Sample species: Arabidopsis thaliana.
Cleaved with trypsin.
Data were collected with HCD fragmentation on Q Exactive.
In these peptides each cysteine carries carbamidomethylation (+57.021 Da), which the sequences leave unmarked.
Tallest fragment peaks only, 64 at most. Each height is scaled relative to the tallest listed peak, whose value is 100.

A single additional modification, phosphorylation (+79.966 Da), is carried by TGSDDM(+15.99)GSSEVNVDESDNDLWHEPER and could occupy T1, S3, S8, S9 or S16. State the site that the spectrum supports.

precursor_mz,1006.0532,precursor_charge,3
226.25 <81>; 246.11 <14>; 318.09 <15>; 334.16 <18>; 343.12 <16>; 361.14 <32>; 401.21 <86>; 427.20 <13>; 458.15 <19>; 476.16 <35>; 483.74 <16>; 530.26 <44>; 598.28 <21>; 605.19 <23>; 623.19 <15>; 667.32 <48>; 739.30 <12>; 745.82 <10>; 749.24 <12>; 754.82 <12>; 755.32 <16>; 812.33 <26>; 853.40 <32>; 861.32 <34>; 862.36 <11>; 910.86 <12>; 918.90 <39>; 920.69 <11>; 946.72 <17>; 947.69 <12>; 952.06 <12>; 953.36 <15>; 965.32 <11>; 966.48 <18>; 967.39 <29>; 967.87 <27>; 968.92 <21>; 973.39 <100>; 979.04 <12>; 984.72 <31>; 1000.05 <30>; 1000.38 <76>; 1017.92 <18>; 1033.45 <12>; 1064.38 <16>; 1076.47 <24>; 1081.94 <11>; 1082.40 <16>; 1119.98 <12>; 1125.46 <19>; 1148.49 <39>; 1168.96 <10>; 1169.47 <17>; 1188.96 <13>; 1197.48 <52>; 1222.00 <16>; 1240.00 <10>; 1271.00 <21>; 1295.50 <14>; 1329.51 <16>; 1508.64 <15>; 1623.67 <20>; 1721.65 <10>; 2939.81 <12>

The evidence from y13^2 at 861.32, y15^2 at 967.87 and b11 at 1082.40 fits S16 and not S9. y13^2 at 861.32, y15^2 at 967.87 and y18^2 at 1125.46 will fit S16 but will not fit S8. There is a fit between b5 at 476.16, y13^2 at 861.32 and y20^2 at 1197.48 and S16, and none between b5 at 476.16, y13^2 at 861.32 and y20^2 at 1197.48 and S3. Localized to S16: TGSDDM(+15.99)GSSEVNVDES(+79.97)DNDLWHEPER.

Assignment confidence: near certain, 99%
Fragment annotation: 973.39 is precursor-H3PO4^3; 401.21 is y3; 1000.38 is precursor-NH3^3; 1197.48 is y20^2; 667.32 is y5; 530.26 is y4; 1148.49 is y20-H3PO4^2; 918.90 is y15-H3PO4^2; 476.16 is b5; 861.32 is y13^2; 853.40 is y6; 361.14 is b4; 984.72 is precursor-CH4SO^3; 1000.05 is precursor-H2O^3; 967.87 is y15^2; 812.33 is y13-H3PO4^2; 1076.47 is y18-H3PO4^2; 605.19 is b6-H2O; 1271.00 is y21^2; 598.28 is y9^2; 1623.67 is y13-H3PO4; 1125.46 is y18^2; 458.15 is b5-H2O; 334.16 is y5^2; 966.48 is y7; 1169.47 is y19^2 13C; 1082.40 is b11; 755.32 is y12-H3PO4^2 13C; 343.12 is b4-H2O; 483.74 is y7^2; 1222.00 is y21-H3PO4^2; 1064.38 is b11-H2O; 318.09 is internal-SDD; 623.19 is b6; 953.36 is y24^3; 1508.64 is y12-H3PO4; 246.11 is b3; 1295.50 is b13; 427.20 is y6^2; 1188.96 is y20-NH3^2; 754.82 is y12-H3PO4^2; 910.86 is y14^2; 739.30 is y11^2; 749.24 is b8-H2O; 1119.98 is y19-H3PO4^2; 1081.94 is y17^2; 965.32 is b10-H2O; 1721.65 is y13; 1168.96 is y19^2